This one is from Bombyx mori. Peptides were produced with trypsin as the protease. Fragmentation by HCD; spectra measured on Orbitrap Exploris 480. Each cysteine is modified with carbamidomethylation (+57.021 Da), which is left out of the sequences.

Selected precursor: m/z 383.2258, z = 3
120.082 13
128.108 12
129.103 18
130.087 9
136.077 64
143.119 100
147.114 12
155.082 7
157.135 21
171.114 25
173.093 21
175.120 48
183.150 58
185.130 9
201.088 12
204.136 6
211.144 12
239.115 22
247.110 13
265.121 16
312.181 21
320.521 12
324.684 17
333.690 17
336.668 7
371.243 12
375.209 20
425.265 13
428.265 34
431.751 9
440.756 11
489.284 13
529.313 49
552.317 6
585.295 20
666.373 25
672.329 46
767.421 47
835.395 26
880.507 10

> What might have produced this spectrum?
1. AVPITHTGPVR: 0.99

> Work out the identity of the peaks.
143.119 (a2) | 155.082 (internal GP) | 171.114 (b2) | 175.120 (y1) | 183.150 (internal PI-CO) | 211.144 (internal PI) | 239.115 (internal TH) | 324.684 (y6-H2O^2) | 333.690 (y6^2) | 371.243 (y3) | 375.209 (y7-H2O^2) | 428.265 (y4) | 431.751 (y8-H2O^2) | 440.756 (y8^2) | 489.284 (y9^2) | 529.313 (y5) | 666.373 (y6) | 767.421 (y7) | 880.507 (y8)

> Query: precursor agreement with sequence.
Calculated m/z 383.2243 implies an error of +4.0 ppm.